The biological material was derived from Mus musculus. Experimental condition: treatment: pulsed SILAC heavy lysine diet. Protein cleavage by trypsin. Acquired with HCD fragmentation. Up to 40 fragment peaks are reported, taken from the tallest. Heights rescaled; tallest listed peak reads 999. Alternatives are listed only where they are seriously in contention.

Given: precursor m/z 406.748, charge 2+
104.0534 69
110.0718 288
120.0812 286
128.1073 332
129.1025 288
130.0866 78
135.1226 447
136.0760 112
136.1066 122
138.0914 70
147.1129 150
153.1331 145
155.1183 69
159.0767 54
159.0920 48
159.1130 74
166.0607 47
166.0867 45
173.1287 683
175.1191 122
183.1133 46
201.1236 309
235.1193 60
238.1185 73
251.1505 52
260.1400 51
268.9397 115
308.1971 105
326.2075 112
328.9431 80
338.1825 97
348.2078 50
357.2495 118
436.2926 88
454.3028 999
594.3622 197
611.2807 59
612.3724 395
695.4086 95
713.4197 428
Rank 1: VTGTPPIK (near certain)
Mods: none
Molecular formula: C37H65N9O11
Intensity explained: 58%
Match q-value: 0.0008
Precursor neutral mass: 811.481 Da
Assigned peaks:
- y4, 454.3028
- a2, 173.1287
- y7, 713.4197
- y6, 612.3724
- b2, 201.1236
- y1-H2O, 129.1025
- y6-H2O, 594.3622
- y1, 147.1129
- y3, 357.2495
- int. PPI, 308.1971
- y7-H2O, 695.4086
- y4-H2O, 436.2926
- y1-NH3, 130.0866
- int. TG, 159.0767
- y7-H2O^2, 348.2078
- b2-H2O, 183.1133